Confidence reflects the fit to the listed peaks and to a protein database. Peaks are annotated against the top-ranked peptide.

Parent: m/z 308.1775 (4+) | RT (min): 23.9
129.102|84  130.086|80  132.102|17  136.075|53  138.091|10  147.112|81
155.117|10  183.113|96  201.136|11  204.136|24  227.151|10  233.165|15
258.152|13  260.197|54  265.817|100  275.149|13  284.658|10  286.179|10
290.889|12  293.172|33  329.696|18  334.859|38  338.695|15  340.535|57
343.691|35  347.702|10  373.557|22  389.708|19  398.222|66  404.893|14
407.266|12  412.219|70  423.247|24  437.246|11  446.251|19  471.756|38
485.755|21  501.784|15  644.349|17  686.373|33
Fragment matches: 147.112 y1; 260.197 y2; 407.266 y3; 204.136 y3++; 286.179 y6+++; 340.535 y7+++; 373.557 y8+++; 686.373 b5; 343.691 b5++; 412.219 b6++; 275.149 b6+++; 485.755 b7++; 129.102 y1-H2O; 130.086 y1-NH3; 501.784 y7-NH3++; 183.113 a2; 136.075 immonium Y
Possible identities: {"(pyro)-QVYRRHFLK": 0.99}
PTMs: cyclisation to pyroglutamate on the N-terminus; Molecular formula: C58H88N18O12; Calculated monoisotopic mass: 1228.6829 Da; Intensity explained: 59%; Neutral mass: 1228.681 Da

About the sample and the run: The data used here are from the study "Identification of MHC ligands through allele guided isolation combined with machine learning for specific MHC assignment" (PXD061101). The origin of the sample is Homo sapiens. W6/32 immunoprecipitation of MHC class I from CHAPS lysates, TFA elution, split onto C18 Sep-Pak with 5/20/35/50% ACN or sequential elution, C18 desalting; nanoLC (EASY-nLC 1200, C18-AQ, 44 min) on Orbitrap Exploris 480 / Q Exactive, DDA. Experimental condition: strain: LP-1; material: cell line MHC class I immunopeptides; extract: sequential acetonitrile elution (mix). The peptides under study were measured in the absence of a protease digestion step. Fragment ions were generated by HCD.